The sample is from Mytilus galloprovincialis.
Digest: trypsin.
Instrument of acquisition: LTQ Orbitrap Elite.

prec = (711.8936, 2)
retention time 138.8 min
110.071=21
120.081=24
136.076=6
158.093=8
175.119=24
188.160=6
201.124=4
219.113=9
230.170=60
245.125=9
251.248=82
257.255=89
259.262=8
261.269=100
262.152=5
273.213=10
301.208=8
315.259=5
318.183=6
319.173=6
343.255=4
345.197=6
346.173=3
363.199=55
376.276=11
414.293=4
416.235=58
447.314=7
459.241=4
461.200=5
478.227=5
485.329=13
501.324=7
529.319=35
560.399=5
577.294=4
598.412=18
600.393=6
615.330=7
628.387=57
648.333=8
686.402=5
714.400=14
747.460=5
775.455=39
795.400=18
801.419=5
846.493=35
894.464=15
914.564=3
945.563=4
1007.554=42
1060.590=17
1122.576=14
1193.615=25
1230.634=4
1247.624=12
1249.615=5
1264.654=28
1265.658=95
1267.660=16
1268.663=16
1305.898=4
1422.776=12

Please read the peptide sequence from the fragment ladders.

The uncharged mass of the precursor at m/z 711.8936 (2+) is 1421.773 Da.

y series (read from the C-terminus; start 19.018, water plus a proton):
y1 175.119: +156.101 = R
y2 262.152: +87.033 = S
y3 363.199: +101.047 = T
y4 478.227: +115.028 = D
y5 577.294: +99.067 = V
y6 648.333: +71.039 = A
y7 795.400: +147.067 = F
y8 894.464: +99.064 = V
y9 1007.554: +113.090 = L/I
y10 1122.576: +115.022 = D
From the last y ion to the intact peptide (MH+): 300.20 = A with the terminal +229.16

b-ion series, N-terminus onward, starting at 1.007 (a proton):
b1 301.208: +300.201 = A with the terminal +229.16
b2 416.235: +115.027 = D
b3 529.319: +113.084 = L/I
b4 628.387: +99.068 = V
b5 775.455: +147.068 = F
b6 846.493: +71.038 = A
b7 945.563: +99.070 = V
b8 1060.590: +115.027 = D
The whole peptide (MH+ - H2O) lies 344.18 above the last b ion, matching an open gap

So the match is (+229.16)-ADIVFAVDTSR, and its mass works out to 1421.772 Da. The mass differences alone cannot distinguish L from I.

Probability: 0.99
Marked peaks:
175.119,y1+
262.152,y2+
363.199,y3+
478.227,y4+
577.294,y5+
648.333,y6+
795.400,y7+
894.464,y8+
1007.554,y9+
1122.576,y10+
301.208,b1+
416.235,b2+
529.319,b3+
628.387,b4+
775.455,b5+
846.493,b6+
945.563,b7+
1060.590,b8+
158.093,y1-NH3+
245.125,y2-NH3+
346.173,y3-NH3+
461.200,y4-NH3+
273.213,a1+
501.324,a3+
600.393,a4+
747.460,a5+
1422.776,precursor+
219.113,internal FA
318.183,internal VFA
120.081,imm F
230.170,intact tag